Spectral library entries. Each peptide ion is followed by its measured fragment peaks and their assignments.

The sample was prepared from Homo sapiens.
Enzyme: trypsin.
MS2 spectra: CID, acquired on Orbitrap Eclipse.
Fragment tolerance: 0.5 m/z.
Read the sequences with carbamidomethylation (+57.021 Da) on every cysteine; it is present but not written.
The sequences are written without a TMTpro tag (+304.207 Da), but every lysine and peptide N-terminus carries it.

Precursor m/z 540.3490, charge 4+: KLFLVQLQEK
670.1: 999
484.6: 590
669.5: 580 = b6 2+
580.4: 519 = y2
451.4: 452 = y1
570.4: 435
726.3: 433 = b7 2+
556.2: 431 = b4 2+
404.2: 360
606.1: 259
605.5: 244 = b5 2+
446.8: 228
411.5: 205 = y4 2+
708.5: 195 = y3
581.4: 160
499.5: 135 = b3 2+
452.3: 130 = y1 isotope
354.9: 125 = y3 2+
371.1: 122
346.0: 119
790.4: 104 = b8 2+
527.3: 98
727.1: 88
709.5: 80 = y3 isotope
242.2: 66
402.6: 61
691.5: 55 = y3-NH3
531.8: 45
475.1: 45
281.8: 40
821.6: 38 = y4
258.2: 35
562.3: 33 = y2-H2O
466.6: 33
564.6: 31
370.2: 28
475.9: 26
555.3: 26
469.4: 24
692.5: 24 = y3-NH3 isotope
582.3: 24
228.2: 24
579.6: 22
241.1: 21
458.0: 21
490.3: 20
822.6: 19 = y4 isotope
290.9: 19
412.3: 18
668.8: 17
403.3: 17
409.9: 17
804.6: 17
243.2: 16
690.5: 16
425.8: 16
791.2: 16
450.5: 15
337.1: 15
498.3: 15
453.4: 14
524.9: 13
720.7: 13
388.4: 13
Conf.: confident, 99%

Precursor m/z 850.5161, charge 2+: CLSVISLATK
823.6: 999 = y5
936.7: 925 = y6
1544.9: 741
1539.9: 728
764.5: 694 = b4
623.4: 685 = y3
877.6: 658 = b5
552.4: 647 = y2
1148.7: 612 = b8
1546.0: 599
1059.7: 590 = b7-H2O
451.3: 557 = y1
1543.0: 491
964.6: 477 = b6
1544.0: 471
1122.7: 470 = y8
962.6: 450
465.3: 435 = b1
1538.9: 422
665.4: 418 = b3
736.5: 411 = y4
1541.0: 371
1235.9: 324 = y9
746.5: 310 = b4-H2O
437.4: 299 = a1
1249.8: 297 = b9
481.9: 270
667.4: 261
578.4: 257 = b2
1542.0: 254
774.5: 242
805.3: 237
1035.6: 236 = y7
815.8: 228
796.3: 217
832.6: 215
765.5: 200 = b4 isotope
1077.6: 200 = b7
946.6: 198 = b6-H2O
828.4: 196
544.5: 191
822.8: 186
818.5: 183
1471.0: 180
1395.8: 179
963.7: 175
1149.6: 169 = b8 isotope
795.4: 162
775.4: 157
766.4: 151
580.5: 147
676.9: 140
1127.6: 139
388.2: 133
666.6: 130
1128.9: 129
747.5: 122 = b4-H2O isotope
824.7: 120 = y5 isotope
819.5: 119
1146.6: 118
550.4: 116 = a2
1049.7: 115 = a7
793.4: 115
755.9: 113
Conf.: confident, 99%

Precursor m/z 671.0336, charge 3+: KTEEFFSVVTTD
621.0: 999 = y6
839.0: 682
659.4: 569
789.3: 318 = b8 2+
889.5: 239 = b10 2+
593.3: 198
587.4: 179
559.6: 169
520.6: 85
790.0: 79
336.1: 77 = y3
696.3: 73
622.5: 54 = b5 2+
890.1: 48
740.0: 45
838.4: 40
880.5: 38
780.5: 37
627.1: 35
235.1: 31 = y2
615.0: 29
606.4: 28
526.7: 27
650.9: 26
435.3: 24 = y4
549.1: 23 = b4 2+
451.3: 14
611.7: 14
696.9: 13
731.1: 13
318.1: 13
639.4: 13
653.4: 12
586.6: 12
417.2: 11
840.2: 10
399.3: 10
Conf.: confident, 99%

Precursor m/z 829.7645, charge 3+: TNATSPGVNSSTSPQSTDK
779.5: 999 = b5
979.6: 854 = y6
490.3: 493 = y6 2+
855.3: 459 = y14 2+
746.1: 412 = b13-H2O 2+
566.4: 405 = y2
754.7: 397 = b13 2+ or y4
980.5: 358 = y6 isotope
780.4: 355 = b5 isotope
1032.6: 355 = b8
1509.7: 337
818.1: 316
617.6: 299 = b10 2+
702.7: 264
1508.7: 250 = b13
692.4: 242 = b4
898.8: 232 = y15 2+
728.9: 220 = y11 2+
1066.6: 218 = y7
534.3: 193
652.1: 188 = b11-H2O 2+
1421.8: 178 = b12
812.1: 176
567.4: 171 = y2 isotope
1510.9: 159
803.6: 159 = b14 2+
1067.8: 154
451.3: 147 = y1
962.6: 146 = y6-NH3
1233.8: 143 = b10
737.6: 140
755.6: 139
667.4: 138 = y3
661.1: 134 = b11 2+
1033.9: 119
625.4: 117
710.7: 108
806.1: 100
858.6: 96 = b15-H2O 2+ or b6-H2O
575.3: 93
1168.7: 90
694.4: 81
813.1: 79
481.5: 79
680.7: 77
711.9: 71
732.9: 70
693.2: 68
1219.7: 65
516.0: 64
1082.7: 64
607.5: 60
761.4: 59 = b5-H2O
1167.8: 59 = y8
516.9: 59
671.4: 59 = y10 2+
498.8: 58
1322.4: 58
883.4: 57
785.6: 56
313.2: 56
902.4: 55
1113.0: 55
981.7: 55
Conf.: confident, 99%

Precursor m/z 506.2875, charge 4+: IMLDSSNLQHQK
681.0: 999 = y9 2+
549.4: 951 = b2
497.5: 674
672.1: 616
536.5: 526 = y6 2+
580.0: 475 = y7 2+
623.4: 475 = y8 2+
490.9: 440
418.4: 402 = b1
422.9: 343 = y4 2+
454.3: 332
486.2: 317
662.6: 306 = b3
448.4: 294
492.1: 279
728.6: 277
663.5: 277
465.4: 244
416.0: 239
590.0: 230 = b8 2+
479.5: 228 = y5 2+
467.4: 207 = b6-H2O 2+
331.8: 190
493.0: 181
777.5: 175 = b4
414.1: 170
737.6: 169 = y10 2+
624.0: 164
358.7: 142
433.0: 136
550.4: 132 = b2 isotope
389.3: 124
614.8: 122
605.5: 118
488.4: 107
360.2: 96
480.5: 92
453.3: 88
451.4: 87 = y1
442.4: 85
630.8: 85
229.2: 83
548.4: 77
636.7: 72
404.2: 72
468.8: 71
529.8: 70
547.5: 70
410.1: 65
462.4: 59
535.7: 58
494.2: 55
458.3: 51
581.1: 51
528.0: 49
419.3: 49 = b1 isotope
478.3: 49
423.8: 46
524.3: 44
571.2: 42
673.0: 41
778.6: 40 = b4 isotope
615.7: 40
275.3: 39
Conf.: confident, 99%